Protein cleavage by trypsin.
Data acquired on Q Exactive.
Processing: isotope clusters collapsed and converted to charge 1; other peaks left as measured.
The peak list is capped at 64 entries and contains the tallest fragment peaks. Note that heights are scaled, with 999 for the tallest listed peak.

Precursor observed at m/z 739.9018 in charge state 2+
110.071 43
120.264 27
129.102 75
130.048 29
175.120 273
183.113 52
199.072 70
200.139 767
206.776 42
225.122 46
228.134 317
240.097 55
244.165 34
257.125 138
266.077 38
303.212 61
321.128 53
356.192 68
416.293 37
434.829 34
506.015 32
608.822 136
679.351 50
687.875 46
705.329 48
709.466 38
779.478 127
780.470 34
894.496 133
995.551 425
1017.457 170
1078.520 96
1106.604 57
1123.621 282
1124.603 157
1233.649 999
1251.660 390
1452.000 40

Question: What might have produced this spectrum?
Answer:
1. NIQQTDSYLLKR, probability 0.99

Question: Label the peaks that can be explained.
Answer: y1 at 175.120 | y2 at 303.212 | y3 at 416.293 | y6 at 779.478 | y7 at 894.496 | y8 at 995.551 | y9 at 1123.621 | y10 at 1251.660 | b2 at 228.134 | b3 at 356.192 | y9-NH3 at 1106.604 | y10-H2O at 1233.649 | a2 at 200.139 | internal-QQ at 257.125

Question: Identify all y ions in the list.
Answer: y1, y2, y3, y6, y7, y8, y9 and y10.

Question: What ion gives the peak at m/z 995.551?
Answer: That's y8 at m/z 995.551, in other words the last 8 residues (TDSYLLKR), charge 1+.

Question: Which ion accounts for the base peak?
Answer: m/z 1233.649 is identified as y10-H2O, representing the last 10 residues (QQTDSYLLKR), charge 1+ after loss of water.